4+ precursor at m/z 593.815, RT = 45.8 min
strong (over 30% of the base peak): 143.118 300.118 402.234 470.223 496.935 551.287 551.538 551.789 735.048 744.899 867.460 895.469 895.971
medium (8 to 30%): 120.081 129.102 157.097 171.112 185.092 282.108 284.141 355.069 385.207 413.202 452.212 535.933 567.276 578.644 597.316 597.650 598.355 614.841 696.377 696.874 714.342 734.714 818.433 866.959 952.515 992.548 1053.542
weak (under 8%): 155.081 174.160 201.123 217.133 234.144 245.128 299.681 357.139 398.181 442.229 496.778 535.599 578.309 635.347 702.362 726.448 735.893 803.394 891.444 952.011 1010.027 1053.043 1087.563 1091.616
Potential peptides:
1. GLPSDIGPFPYHVHEKPVPASK | 0.99
Modified residues: none
Elemental formula: C111H166N28O30
Calculated monoisotopic mass: 2371.2325 Da
Bond coverage: 15 of 21
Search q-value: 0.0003
Organism: Candida albicans
Fragment matches: 744.899 y13^2, 551.538 y20^4 13C, 895.971 y16^2 13C, 470.223 b5, 143.118 a2, 402.234 y4, 895.469 y16^2, 300.118 int(PSD), 551.789 y20^4 13C2, 496.935 y13^3, 551.287 y20^4, 735.048 y20^3 13C, 867.460 y15^2 13C, 598.355 y6, 866.959 y15^2, 597.650 y16^3 13C, 614.841 y11^2, 385.207 y4-NH3, 120.081 imm F, 597.316 y16^3, 734.714 y20^3, 696.874 y12^2 13C, 171.112 b2, 129.102 y1-H2O, 992.548 y9, 696.377 y12^2, 818.433 y14^2, 567.276 int(PSDIGP), 413.202 int(LPSD), 578.644 y15^3 13C, 1053.542 y19^2 13C, 157.097 int(PS-CO), 185.092 int(PS), 952.515 y17^2 13C, 452.212 b5-H2O, 282.108 int(PSD-H2O), 234.144 y2, 578.309 y15^3, 702.362 y19^3, 217.133 int(PF-CO), 496.778 y9^2, 952.011 y17^2, 155.081 int(GP), 442.229 a5, 735.893 y13-H2O^2, 1091.616 y10, 1053.043 y19^2, 726.448 y7, 398.181 int(PYH), 299.681 y6^2, 245.128 int(PF)

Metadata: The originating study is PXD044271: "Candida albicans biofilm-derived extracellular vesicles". The sample is from Candida albicans. Sample details: strain: SC5314; material: biofilm-derived extracellular vesicles; medium: RPMI 1640 with HEPES; time: 48 h biofilm growth. Proteolysis: trypsin. Tandem mass spectra were obtained on Q Exactive HF.